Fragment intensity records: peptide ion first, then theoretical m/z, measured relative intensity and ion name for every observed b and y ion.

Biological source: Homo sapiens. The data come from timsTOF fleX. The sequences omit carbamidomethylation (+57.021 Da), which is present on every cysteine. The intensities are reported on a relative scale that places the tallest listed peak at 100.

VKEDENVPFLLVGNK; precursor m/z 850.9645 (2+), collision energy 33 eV
601.283 [45.6][b5+] 715.326 [72.1][b6+] 790.482 [85.3][y7+] 814.394 [61.8][b7+] 887.535 [100.0][y8+] 986.603 [70.6][y9+] 1058.515 [98.5][b9+] 1229.689 [45.6][y11+]
1344.716 [13.2][y12+]

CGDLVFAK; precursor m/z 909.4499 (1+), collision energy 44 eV
365.218 [75.6][y3+] 446.170 [100.0][b4+] 464.287 [44.2][y4+] 545.239 [82.6][b5+] 577.371 [80.2][y5+] 692.307 [53.5][b6+] 763.344 [65.1][b7+]

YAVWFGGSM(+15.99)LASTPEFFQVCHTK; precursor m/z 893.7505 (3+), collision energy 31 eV
334.176 [49.4][b3+] 520.255 [62.9][b4+] 667.324 [76.4][b5+] 724.345 [50.6][b6+] 906.426 [67.4][y15++] 978.453 [55.1][y17++] 1006.964 [56.2][y18++] 1173.538 [100.0][y20++]

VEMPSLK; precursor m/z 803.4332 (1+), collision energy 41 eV
444.282 [100.0][y4+] 457.212 [42.1][b4+] 544.244 [79.4][b5+] 575.322 [63.6][y5+] 657.328 [27.1][b6+] 704.365 [45.8][y6+]

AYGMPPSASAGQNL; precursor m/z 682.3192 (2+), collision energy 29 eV
292.129 [32.0][b3+] 431.225 [78.4][y4+] 617.275 [53.6][b6+] 660.331 [29.9][y7+] 704.307 [28.9][b7+] 862.376 [36.1][b9+] 933.413 [62.9][b10+] 941.469 [51.6][y10+]
990.435 [100.0][b11+] 1118.494 [23.7][b12+]